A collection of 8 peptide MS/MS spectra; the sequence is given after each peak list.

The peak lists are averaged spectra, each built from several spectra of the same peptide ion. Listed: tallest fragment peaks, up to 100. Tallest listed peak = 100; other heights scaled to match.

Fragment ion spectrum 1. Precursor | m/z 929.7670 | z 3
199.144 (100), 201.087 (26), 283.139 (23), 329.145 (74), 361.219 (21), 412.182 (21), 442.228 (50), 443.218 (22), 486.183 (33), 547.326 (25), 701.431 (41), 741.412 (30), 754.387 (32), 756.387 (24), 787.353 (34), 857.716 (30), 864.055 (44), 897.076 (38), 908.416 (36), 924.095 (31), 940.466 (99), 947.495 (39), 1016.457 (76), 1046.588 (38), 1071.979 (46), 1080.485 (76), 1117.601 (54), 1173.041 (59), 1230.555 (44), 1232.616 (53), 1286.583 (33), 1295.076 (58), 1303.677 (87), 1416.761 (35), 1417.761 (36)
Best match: VVEDGKQSELEAMC[+57.0215]RDWPFFSTR
How sure: 90%
Molecular formula: C121H183N33O39S2; Taxon: Escherichia coli
Labelled peaks:
m/z 199.144: b(2)+
m/z 201.087: int(EA)
m/z 443.218: int(ELEA)
m/z 754.387: y(6)+
m/z 756.387: b(7)+
m/z 787.353: y(12)++
m/z 908.416: y(14)++
m/z 924.095: precursor-NH3+++
m/z 940.466: y(7)+
m/z 1016.457: y(16)++
m/z 1071.979: y(17)-NH3++
m/z 1080.485: y(17)++
m/z 1173.041: y(19)++
m/z 1230.555: y(20)++
m/z 1295.076: y(21)++

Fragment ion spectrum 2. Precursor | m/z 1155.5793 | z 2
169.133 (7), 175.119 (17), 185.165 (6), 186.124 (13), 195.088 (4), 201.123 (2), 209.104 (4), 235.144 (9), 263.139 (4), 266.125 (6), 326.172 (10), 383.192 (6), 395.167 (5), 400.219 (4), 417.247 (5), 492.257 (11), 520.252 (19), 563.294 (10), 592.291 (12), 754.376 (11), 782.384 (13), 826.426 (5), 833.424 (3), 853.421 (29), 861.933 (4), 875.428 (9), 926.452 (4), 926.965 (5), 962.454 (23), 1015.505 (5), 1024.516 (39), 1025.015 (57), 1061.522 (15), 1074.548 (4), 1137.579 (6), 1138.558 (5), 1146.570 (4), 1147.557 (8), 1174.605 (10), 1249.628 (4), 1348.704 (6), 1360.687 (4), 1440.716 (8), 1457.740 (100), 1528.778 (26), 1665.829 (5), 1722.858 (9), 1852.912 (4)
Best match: YVPVEGHAPWLVSGNASELER
How sure: 99%
Molecular formula: C104H156N28O32
Labelled peaks:
m/z 175.119: y(1)+
m/z 195.088: int(GH)
m/z 209.104: int(HA)
m/z 235.144: a(2)+
m/z 263.139: b(2)+
m/z 266.125: int(GHA)
m/z 326.172: int(PVE)
m/z 383.192: int(PVEG)
m/z 395.167: int(EGHA)
m/z 400.219: y(3)-NH3+
m/z 417.247: y(3)+
m/z 520.252: int(PVEGH)
m/z 782.384: b(7)+
m/z 833.424: y(15)++
m/z 853.421: b(8)+
m/z 861.933: y(16)++
m/z 875.428: y(8)+
m/z 926.452: y(17)++
m/z 926.965: y(17)++ isotope
m/z 962.454: y(9)+
m/z 1015.505: y(19)-H2O++
m/z 1024.516: y(19)++
m/z 1025.015: y(19)++ isotope
m/z 1061.522: y(10)+
m/z 1146.570: precursor-H2O++
m/z 1174.605: y(11)+
m/z 1249.628: b(11)+
m/z 1348.704: b(12)+
m/z 1360.687: y(12)+
m/z 1440.716: y(13)-NH3+
m/z 1457.740: y(13)+
m/z 1528.778: y(14)+
m/z 1665.829: y(15)+
m/z 1722.858: y(16)+

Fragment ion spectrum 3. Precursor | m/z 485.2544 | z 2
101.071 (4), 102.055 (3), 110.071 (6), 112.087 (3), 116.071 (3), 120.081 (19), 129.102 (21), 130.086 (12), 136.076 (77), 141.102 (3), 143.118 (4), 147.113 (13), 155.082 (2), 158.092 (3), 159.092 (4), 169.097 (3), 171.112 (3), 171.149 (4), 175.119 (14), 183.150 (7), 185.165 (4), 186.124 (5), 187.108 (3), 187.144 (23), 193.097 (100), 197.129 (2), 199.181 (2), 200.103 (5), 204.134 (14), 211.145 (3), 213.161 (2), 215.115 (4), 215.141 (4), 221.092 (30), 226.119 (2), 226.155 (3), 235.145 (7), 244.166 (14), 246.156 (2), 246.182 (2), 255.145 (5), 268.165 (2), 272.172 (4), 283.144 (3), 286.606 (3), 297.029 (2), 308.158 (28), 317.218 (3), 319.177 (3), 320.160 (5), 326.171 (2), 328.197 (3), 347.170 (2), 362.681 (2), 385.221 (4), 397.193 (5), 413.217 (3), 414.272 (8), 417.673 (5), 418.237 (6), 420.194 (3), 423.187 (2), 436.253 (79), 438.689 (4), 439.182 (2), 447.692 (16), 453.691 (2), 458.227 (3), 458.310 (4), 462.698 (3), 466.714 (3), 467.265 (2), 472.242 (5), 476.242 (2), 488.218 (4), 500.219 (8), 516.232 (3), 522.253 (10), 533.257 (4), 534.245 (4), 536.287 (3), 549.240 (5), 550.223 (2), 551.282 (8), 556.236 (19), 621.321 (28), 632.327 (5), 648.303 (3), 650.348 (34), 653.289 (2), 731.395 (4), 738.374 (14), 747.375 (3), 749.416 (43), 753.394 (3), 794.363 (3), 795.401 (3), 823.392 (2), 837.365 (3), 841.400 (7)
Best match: GYVVDPLGK, carrying a sodium ion in place of a proton (+21.982 Da) at an undetermined site
How sure: 99%
Taxon: Escherichia coli
Labelled peaks:
m/z 129.102: y(1)-H2O+
m/z 130.086: y(1)-NH3+
m/z 136.076: imm(Y)
m/z 143.118: int(LG-CO)
m/z 147.113: y(1)+
m/z 171.112: int(LG)
m/z 183.150: int(PL-CO)
m/z 186.124: y(2)-H2O+
m/z 187.108: y(2)-NH3+
m/z 193.097: a(2)+
m/z 204.134: y(2)+
m/z 211.145: int(PL)
m/z 221.092: b(2)+
m/z 268.165: int(PLG)
m/z 317.218: y(3)+
m/z 320.160: b(3)+
m/z 414.272: y(4)+
m/z 551.282: y(5)+
m/z 556.236: b(5)+
m/z 650.348: y(6)+
m/z 653.289: b(6)+
m/z 749.416: y(7)+
m/z 795.401: a(8)+
m/z 823.392: b(8)+

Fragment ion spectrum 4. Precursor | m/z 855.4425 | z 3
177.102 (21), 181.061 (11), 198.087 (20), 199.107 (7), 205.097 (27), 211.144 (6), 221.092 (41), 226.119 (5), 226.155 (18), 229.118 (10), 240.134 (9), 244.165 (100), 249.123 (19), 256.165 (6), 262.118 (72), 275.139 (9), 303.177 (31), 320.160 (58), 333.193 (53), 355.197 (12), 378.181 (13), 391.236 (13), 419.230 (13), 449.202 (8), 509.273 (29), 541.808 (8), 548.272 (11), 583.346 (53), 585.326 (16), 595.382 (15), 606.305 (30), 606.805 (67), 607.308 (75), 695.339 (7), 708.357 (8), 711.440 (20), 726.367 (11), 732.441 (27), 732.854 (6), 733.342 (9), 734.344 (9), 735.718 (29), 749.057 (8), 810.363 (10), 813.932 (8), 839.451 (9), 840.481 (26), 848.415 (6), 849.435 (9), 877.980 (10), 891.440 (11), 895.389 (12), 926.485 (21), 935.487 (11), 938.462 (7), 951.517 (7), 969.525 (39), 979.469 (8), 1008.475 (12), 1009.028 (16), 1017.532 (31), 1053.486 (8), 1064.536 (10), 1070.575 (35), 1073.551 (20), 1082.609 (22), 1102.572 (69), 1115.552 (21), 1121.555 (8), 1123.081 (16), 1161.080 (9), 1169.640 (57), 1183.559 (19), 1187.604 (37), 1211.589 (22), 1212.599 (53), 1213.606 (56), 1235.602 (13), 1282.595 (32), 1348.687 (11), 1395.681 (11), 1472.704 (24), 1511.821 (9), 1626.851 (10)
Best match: YGVVEFDKN[+0.9840]GTAISLEEKPLEPK
How sure: 99%
Molecular formula: C116H182N26O39; Taxon: Escherichia coli
Labelled peaks:
m/z 211.144: int(PL)
m/z 221.092: b(2)+
m/z 226.155: y(2)-H2O+
m/z 229.118: int(VE)
m/z 244.165: y(2)+
m/z 256.165: int(GVV)
m/z 320.160: b(3)+
m/z 355.197: y(3)-H2O+
m/z 391.236: a(4)+
m/z 419.230: b(4)+
m/z 541.808: y(9)++
m/z 548.272: b(5)+
m/z 583.346: y(5)+
m/z 585.326: y(10)++
m/z 695.339: b(6)+
m/z 711.440: y(6)+
m/z 732.854: b(14)-H2O++
m/z 733.342: b(14)-NH3++
m/z 749.057: y(20)+++
m/z 810.363: b(7)+
m/z 813.932: y(15)++
m/z 840.481: y(7)+
m/z 849.435: precursor-H2O+++
m/z 877.980: y(16)++
m/z 926.485: y(17)-H2O++
m/z 935.487: y(17)++
m/z 938.462: b(8)+
m/z 951.517: y(8)-H2O+
m/z 969.525: y(8)+
m/z 1009.028: y(18)++
m/z 1053.486: b(9)+
m/z 1064.536: y(19)-H2O++
m/z 1073.551: y(19)++
m/z 1082.609: y(9)+
m/z 1123.081: y(20)++
m/z 1161.080: b(21)++
m/z 1169.640: y(10)+
m/z 1282.595: b(12)+
m/z 1395.681: b(13)+
m/z 1511.821: y(14)+
m/z 1626.851: y(15)+

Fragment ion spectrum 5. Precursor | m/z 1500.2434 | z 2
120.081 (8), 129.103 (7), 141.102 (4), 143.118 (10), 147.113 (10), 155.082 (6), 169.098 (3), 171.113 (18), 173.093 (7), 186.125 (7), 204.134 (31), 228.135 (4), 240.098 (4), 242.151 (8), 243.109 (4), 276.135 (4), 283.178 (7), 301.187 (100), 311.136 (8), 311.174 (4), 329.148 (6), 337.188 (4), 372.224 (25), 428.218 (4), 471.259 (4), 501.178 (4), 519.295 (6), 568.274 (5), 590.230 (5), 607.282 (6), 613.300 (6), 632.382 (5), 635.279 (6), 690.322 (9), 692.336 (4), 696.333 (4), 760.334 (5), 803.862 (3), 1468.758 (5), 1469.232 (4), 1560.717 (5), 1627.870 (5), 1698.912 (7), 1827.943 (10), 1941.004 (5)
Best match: AVAEGANM[+15.9949]PTTIEATELFQQAGVLFAPGK plus a sodium ion in place of a proton (+21.982 Da), site not determined
How sure: 99%
Taxon: Escherichia coli
Labelled peaks:
m/z 120.081: imm(F)
m/z 129.103: y(1)-H2O+
m/z 141.102: int(AP-CO)
m/z 143.118: a(2)+
m/z 147.113: y(1)+
m/z 155.082: int(PG)
m/z 169.098: int(AP)
m/z 171.113: b(2)+
m/z 173.093: int(AT)
m/z 186.125: y(2)-H2O+
m/z 204.134: y(2)+
m/z 228.135: int(AGV)
m/z 242.151: b(3)+
m/z 243.109: int(GAN)
m/z 276.135: int(FQ)
m/z 283.178: y(3)-H2O+
m/z 301.187: y(3)+
m/z 329.148: int(AEGA)
m/z 372.224: y(4)+
m/z 428.218: b(5)+
m/z 519.295: y(5)+
m/z 613.300: b(7)+
m/z 632.382: y(6)+
m/z 696.333: b(8)-CH4SO+
m/z 760.334: b(8)+
m/z 1560.717: b(16)-CH4SO+
m/z 1627.870: y(15)+
m/z 1698.912: y(16)+
m/z 1827.943: y(17)+
m/z 1941.004: y(18)+

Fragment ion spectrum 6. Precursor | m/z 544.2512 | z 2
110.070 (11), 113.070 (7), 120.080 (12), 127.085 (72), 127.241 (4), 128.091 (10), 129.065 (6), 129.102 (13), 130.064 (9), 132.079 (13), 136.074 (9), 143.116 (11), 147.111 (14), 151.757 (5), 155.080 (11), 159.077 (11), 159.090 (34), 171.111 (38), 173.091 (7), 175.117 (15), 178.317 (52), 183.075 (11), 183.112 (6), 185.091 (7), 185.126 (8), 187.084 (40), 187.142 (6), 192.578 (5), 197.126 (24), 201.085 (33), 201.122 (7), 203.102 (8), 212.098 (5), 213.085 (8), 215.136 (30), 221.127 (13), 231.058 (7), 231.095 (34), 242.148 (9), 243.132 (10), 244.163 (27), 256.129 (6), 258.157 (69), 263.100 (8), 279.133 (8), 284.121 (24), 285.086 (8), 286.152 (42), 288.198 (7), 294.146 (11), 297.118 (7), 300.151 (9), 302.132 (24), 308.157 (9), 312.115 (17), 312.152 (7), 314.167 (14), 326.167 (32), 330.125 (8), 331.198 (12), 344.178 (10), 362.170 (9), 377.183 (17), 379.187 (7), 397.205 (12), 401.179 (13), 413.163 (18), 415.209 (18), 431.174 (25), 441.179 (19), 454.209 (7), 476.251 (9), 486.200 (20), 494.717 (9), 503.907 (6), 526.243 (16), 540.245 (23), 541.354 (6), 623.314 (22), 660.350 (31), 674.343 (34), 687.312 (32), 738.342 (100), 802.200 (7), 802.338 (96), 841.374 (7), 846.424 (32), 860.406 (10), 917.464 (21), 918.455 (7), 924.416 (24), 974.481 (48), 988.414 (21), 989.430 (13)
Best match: VWDFVM[+15.9949]M[+15.9949]K
How sure: 99%
Molecular formula: C50H74N10O13S2; Taxon: Escherichia coli
Labelled peaks:
m/z 120.080: imm(F)
m/z 129.102: y(1)-H2O+
m/z 147.111: y(1)+
m/z 159.090: imm(W)
m/z 258.157: a(2)+
m/z 286.152: b(2)+
m/z 294.146: y(2)+
m/z 362.170: int(DFV)
m/z 377.183: y(3)-CH4SO+
m/z 401.179: b(3)+
m/z 441.179: y(3)+
m/z 476.251: y(4)-CH4SO+
m/z 486.200: y(7)-NH3++
m/z 494.717: y(7)++
m/z 540.245: y(4)+
m/z 623.314: y(5)-CH4SO+
m/z 687.312: y(5)+
m/z 738.342: y(6)-CH4SO+
m/z 802.338: y(6)+
m/z 924.416: y(7)-CH4SO+
m/z 988.414: y(7)+
m/z 989.430: y(7)+ isotope

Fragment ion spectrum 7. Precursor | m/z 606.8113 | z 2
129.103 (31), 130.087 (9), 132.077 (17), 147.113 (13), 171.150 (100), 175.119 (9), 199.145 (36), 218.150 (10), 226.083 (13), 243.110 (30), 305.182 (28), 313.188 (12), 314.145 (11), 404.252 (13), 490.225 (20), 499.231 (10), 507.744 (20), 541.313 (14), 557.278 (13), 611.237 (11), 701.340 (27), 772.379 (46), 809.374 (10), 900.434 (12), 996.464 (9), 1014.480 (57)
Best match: VVNQAC[+57.0215]HVSAK
How sure: 99%
Molecular formula: C50H85N17O16S
Labelled peaks:
m/z 129.103: y(1)-H2O+
m/z 130.087: y(1)-NH3+
m/z 147.113: y(1)+
m/z 171.150: a(2)+
m/z 199.145: b(2)+
m/z 218.150: y(2)+
m/z 243.110: int(NQ)
m/z 305.182: y(3)+
m/z 313.188: b(3)+
m/z 314.145: int(NQA)
m/z 404.252: y(4)+
m/z 499.231: y(9)-NH3++
m/z 507.744: y(9)++
m/z 541.313: y(5)+
m/z 557.278: y(10)++
m/z 701.340: y(6)+
m/z 772.379: y(7)+
m/z 809.374: b(7)+
m/z 900.434: y(8)+
m/z 996.464: y(9)-H2O+
m/z 1014.480: y(9)+

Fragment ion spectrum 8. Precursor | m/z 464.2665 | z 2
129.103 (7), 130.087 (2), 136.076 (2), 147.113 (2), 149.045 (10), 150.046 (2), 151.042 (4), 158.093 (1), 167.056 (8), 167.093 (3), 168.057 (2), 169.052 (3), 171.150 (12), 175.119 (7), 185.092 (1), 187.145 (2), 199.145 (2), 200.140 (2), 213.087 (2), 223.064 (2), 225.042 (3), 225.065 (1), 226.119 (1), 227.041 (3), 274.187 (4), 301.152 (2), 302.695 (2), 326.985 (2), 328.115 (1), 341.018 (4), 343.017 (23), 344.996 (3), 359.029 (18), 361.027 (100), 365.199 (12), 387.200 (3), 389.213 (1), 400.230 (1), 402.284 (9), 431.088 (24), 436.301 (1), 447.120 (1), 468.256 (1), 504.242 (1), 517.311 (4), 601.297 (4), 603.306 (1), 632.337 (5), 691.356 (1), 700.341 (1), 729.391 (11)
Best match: VVPDDVRK
How sure: 99%
Molecular formula: C40H70N12O13; Taxon: Escherichia coli
Labelled peaks:
m/z 129.103: y(1)-H2O+
m/z 130.087: y(1)-NH3+
m/z 147.113: y(1)+
m/z 171.150: a(2)+
m/z 199.145: b(2)+
m/z 365.199: y(6)++
m/z 402.284: y(3)+
m/z 517.311: y(4)+
m/z 632.337: y(5)+
m/z 729.391: y(6)+

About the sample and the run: Sample from Escherichia coli. Note that fragmentation was by HCD.